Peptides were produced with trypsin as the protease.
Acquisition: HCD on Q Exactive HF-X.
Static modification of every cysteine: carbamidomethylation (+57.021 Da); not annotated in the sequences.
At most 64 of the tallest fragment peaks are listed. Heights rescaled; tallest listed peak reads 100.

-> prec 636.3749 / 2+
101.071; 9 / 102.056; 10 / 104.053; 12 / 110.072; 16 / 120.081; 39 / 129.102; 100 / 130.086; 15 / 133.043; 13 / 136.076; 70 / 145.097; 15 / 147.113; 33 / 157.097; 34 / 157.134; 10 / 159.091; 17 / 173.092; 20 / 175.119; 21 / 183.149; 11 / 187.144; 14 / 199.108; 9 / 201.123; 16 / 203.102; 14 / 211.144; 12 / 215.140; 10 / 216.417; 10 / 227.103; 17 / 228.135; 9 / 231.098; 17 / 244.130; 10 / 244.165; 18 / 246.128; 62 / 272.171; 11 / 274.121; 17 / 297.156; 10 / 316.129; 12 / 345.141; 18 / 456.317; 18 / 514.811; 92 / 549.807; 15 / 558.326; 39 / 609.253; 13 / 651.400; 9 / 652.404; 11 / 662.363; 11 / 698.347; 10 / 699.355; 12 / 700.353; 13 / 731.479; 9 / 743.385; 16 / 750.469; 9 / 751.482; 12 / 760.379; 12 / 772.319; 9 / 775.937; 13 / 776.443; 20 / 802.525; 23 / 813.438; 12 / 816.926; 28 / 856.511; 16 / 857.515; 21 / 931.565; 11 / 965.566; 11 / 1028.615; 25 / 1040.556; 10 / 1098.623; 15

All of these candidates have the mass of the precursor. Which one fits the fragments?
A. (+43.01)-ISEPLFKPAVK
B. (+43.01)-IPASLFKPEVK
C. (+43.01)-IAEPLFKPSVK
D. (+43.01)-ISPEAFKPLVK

Best fit: D
b and y ions matched to peaks: 7 for A, 3 for B, 4 for C and 10 for D.

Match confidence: 85%
Assigned peaks: 102.056 (imm E); 120.081 (imm F); 129.102 (a1); 130.086 (y1-NH3); 147.113 (y1); 157.097 (b1); 244.130 (b2); 456.317 (y4); 514.811 (y9++); 558.326 (y10++); 731.479 (y6); 802.525 (y7); 931.565 (y8); 1028.615 (y9); 1098.623 (y10-NH3)